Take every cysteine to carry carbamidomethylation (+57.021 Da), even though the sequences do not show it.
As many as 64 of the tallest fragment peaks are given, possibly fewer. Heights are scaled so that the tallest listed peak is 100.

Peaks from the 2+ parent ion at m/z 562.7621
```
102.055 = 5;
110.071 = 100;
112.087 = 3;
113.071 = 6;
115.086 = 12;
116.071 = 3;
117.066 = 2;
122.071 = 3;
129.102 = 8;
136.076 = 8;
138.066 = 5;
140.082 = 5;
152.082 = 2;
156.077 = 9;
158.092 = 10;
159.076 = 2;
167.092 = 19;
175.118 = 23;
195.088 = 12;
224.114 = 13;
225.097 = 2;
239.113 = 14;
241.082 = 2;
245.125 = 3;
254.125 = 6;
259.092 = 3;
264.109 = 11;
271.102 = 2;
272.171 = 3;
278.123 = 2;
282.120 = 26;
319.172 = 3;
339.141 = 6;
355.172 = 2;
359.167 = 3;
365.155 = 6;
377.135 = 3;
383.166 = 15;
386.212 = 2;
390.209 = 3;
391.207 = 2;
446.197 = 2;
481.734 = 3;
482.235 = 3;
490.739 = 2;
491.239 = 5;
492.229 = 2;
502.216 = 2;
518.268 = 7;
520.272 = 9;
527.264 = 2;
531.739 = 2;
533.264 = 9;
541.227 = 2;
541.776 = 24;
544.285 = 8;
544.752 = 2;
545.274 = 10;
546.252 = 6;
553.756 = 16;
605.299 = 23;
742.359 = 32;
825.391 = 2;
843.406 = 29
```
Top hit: SGHTHSQAGSR - firm, 99%
PTMs: none
Molecular formula: C43H69N19O17
Monoisotopic mass: 1123.5119 Da
Share of listed intensity explained: 65%
Backbone bonds with an ion: 8 of 10
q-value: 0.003
Source protein: Filaggrin-2 (FLG2, Q5D862)
Position in protein: 2197-2207
Organism: Homo sapiens
Precursor neutral mass: 1123.510 Da
Marked peaks: 175.12: y1, 319.17: y3, 390.21: y4, 518.27: y5, 605.30: y6, 742.36: y7, 843.41: y8, 490.74: y9^2+, 282.12: b3, 383.17: b4, 158.09: y1-NH3, 245.13: y2-NH3, 825.39: y8-H2O, 481.73: y9-H2O^2+, 264.11: b3-H2O, 365.16: b4-H2O, 502.22: b5-H2O, 117.07: a2, 254.13: a3, 355.17: a4, 553.76: p-H2O^2+, 167.09: internal GH-CO, 195.09: internal GH, 225.10: internal HS, 239.11: internal HT, 110.07: imm. H, 112.09: imm. R-NH3

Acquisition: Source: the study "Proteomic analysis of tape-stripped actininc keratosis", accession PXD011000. Sample species: Homo sapiens. The sample: material: skin stratum corneum (tape strip); clinical group: normal skin. Proteolytic enzyme: trypsin. Spectra were acquired by HCD fragmentation; the instrument was Q Exactive.